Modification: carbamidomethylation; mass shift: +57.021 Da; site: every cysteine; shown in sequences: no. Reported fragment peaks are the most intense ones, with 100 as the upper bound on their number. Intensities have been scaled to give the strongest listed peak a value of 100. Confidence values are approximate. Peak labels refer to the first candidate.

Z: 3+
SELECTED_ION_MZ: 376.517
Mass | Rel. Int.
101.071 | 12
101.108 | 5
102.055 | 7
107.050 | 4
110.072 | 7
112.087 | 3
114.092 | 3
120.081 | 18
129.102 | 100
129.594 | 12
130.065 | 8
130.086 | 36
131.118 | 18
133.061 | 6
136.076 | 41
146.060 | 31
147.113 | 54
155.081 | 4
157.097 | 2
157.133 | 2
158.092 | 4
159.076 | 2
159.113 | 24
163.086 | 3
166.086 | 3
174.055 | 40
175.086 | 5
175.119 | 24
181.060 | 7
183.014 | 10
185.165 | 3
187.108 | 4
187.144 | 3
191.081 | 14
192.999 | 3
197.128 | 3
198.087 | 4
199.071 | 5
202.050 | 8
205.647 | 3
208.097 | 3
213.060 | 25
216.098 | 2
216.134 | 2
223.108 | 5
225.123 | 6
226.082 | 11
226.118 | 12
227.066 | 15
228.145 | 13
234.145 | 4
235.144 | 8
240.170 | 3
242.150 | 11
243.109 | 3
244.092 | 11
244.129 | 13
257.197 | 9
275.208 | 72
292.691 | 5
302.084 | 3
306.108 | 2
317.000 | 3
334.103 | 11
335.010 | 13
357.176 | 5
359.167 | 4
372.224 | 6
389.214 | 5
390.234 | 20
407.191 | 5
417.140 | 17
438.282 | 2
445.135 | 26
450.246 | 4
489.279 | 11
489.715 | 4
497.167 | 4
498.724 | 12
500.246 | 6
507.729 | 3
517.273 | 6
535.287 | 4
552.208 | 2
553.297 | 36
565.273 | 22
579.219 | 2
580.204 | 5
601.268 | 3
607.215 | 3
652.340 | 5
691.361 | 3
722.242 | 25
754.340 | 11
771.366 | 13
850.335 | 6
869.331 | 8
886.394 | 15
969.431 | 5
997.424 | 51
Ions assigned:
147.113,y1+
275.208,y2+
390.234,y3+
553.297,y4+
771.366,y5+
886.394,y6+
507.729,y7++
242.150,b2+
357.176,b3+
129.102,y1-H2O+
130.086,y1-NH3+
257.197,y2-H2O+
129.594,y2-NH3++
372.224,y3-H2O+
187.108,y3-NH3++
535.287,y4-H2O+
754.340,y5-NH3+
997.424,y7-NH3+
498.724,y7-H2O++
225.123,b2-NH3+
407.191,internal-YDK
497.167,internal-DW(+31.99)Y
101.071,immonium Q
101.108,immonium K
136.076,immonium Y
Best hit: IQDW(+31.99)YDKK
Confidence: probable, 90%
Not ruled out: none in contention
Modifications: dioxidation on W4
Intensity explained: 47%
Bonds covered: 7 of 7
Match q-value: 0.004
Neutral mass: 1126.529 Da

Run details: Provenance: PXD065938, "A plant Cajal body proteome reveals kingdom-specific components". The sample was taken from Nicotiana benthamiana. Experimental condition: material: leaf; extract: streptavidin-enriched biotinylated proteins; treatment: biotin labelling; method: Q Exactive HF, top7; pooled peak list. Proteolysis was carried out with trypsin. Fragment peaks have been charge-reduced to 1+ wherever their charge could be determined.